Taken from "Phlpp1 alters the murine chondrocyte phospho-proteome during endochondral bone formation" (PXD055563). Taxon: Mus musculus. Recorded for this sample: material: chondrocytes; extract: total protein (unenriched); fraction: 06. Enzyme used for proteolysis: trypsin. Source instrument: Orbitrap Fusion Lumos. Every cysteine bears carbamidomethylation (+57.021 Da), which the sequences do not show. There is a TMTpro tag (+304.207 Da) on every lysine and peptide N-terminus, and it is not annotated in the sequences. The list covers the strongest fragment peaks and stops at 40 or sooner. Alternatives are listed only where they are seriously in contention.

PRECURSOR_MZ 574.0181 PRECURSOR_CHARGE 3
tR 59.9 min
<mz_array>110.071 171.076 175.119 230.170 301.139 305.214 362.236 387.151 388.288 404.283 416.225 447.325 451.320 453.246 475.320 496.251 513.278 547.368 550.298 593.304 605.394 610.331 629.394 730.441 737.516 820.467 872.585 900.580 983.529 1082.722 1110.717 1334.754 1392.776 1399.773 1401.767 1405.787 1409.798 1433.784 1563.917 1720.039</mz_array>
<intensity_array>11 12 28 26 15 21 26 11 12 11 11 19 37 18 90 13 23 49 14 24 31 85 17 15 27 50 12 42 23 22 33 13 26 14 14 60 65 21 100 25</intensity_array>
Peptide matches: {"KYPLPPPSGR": "almost certain, 99%"}
Modifications: only the fixed ones | Calculated mass: 1719.0329 Da | Error: -0.2 ppm | Share of listed intensity explained: 38% | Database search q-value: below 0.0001 | From protein: 5'-3' exoribonuclease 2 (Xrn2, Q9DBR1) | Organism: Mus musculus | Measured neutral mass: 1719.032 Da
Peak identities:
  175.119 y1
  305.214 intact tag
  416.225 y4
  496.251 y5-NH3
  513.278 y5
  593.304 y6-NH3
  610.331 y6
  737.516 b1
  820.467 y8
  872.585 a2
  900.580 b2
  983.529 y9
  1082.722 a4
  1110.717 b4
  1720.039 precursor